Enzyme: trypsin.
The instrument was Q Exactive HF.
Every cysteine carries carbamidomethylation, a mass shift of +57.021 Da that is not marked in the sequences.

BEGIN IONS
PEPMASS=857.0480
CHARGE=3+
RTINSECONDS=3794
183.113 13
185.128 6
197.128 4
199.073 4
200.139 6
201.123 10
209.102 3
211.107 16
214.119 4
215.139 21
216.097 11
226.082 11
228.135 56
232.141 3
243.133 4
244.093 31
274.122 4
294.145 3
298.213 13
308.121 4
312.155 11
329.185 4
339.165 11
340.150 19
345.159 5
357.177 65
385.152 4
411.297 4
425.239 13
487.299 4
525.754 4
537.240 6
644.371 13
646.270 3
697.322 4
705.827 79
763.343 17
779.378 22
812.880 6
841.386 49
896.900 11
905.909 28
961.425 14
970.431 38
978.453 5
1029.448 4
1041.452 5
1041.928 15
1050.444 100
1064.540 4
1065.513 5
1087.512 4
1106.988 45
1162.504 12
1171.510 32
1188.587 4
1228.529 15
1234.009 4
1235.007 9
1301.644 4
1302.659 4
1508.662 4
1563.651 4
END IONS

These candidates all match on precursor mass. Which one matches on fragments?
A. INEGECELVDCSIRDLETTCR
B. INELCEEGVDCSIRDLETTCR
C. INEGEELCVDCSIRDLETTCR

B
Counting the matched b and y ions gives 11 for A, 15 for B and 11 for C.

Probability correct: 99%
Fragment matches: 183.113: int SI-H2O, 200.139: a2, 201.123: int SI, 211.107: b2-NH3, 215.139: int EL-CO, 216.097: int NE-CO, 226.082: int NE-H2O, 228.135: b2, 243.133: int EL, 244.093: int NE, 274.122: int LC, 329.185: a3, 339.165: b3-H2O, 340.150: b3-NH3, 357.177: b3, 525.754: y8++, 537.240: y4, 697.322: y11-NH3++, 705.827: y11++, 763.343: y12++, 779.378: y6, 812.880: y13++, 841.386: y14++, 896.900: y15-H2O++, 905.909: y15++, 961.425: y16-H2O++, 970.431: y16++, 1041.928: y17-NH3++, 1050.444: y17++, 1106.988: y18++, 1162.504: y19-H2O++, 1171.510: y19++, 1228.529: y20++, 1508.662: y12-NH3